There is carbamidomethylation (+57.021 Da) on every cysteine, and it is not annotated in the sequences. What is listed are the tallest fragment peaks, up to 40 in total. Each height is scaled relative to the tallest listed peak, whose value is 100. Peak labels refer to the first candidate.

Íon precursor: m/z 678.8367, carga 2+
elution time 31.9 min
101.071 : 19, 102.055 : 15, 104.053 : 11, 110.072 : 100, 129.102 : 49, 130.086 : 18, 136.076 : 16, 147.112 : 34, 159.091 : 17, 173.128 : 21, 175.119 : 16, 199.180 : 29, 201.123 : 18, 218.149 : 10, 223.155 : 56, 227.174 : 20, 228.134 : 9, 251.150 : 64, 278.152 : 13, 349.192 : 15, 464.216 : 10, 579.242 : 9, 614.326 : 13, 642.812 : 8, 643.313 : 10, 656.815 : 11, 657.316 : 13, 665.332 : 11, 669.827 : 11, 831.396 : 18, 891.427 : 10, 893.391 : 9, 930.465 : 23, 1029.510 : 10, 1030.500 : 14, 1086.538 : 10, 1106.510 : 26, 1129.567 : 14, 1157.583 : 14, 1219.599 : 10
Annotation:
147.112 y1 +K
278.152 y2 +M
349.192 y3 +A
464.216 y4 +D
579.242 y5 +D
891.427 y8 +AQI
1106.510 y10 +TN
1219.599 y11 +L
251.150 b2 +HL
665.332 b6
129.102 y1-H2O
130.086 y1-NH3
223.155 a2
669.827 parent-H2O++
101.071 Q immonium
104.053 M immonium
110.072 H immonium
What it could be:
1. HLTNAQIDDAMK - good, 90%
Elemental formula: C56H93N17O20S
Monoisotopic mass: 1355.6503 Da
Precursor error: +6.3 ppm
Bonds covered: 9 of 11
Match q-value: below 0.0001
From protein: Peptidase metallopeptidase domain-containing protein (DPMN_064345, A0A9D4CDF6)
Observed mass: 1355.659 Da

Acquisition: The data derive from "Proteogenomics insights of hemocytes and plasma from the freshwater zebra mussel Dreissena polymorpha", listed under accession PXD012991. The sample analysed here came from Dreissena polymorpha. Digested with trypsin. Measured on Q Exactive.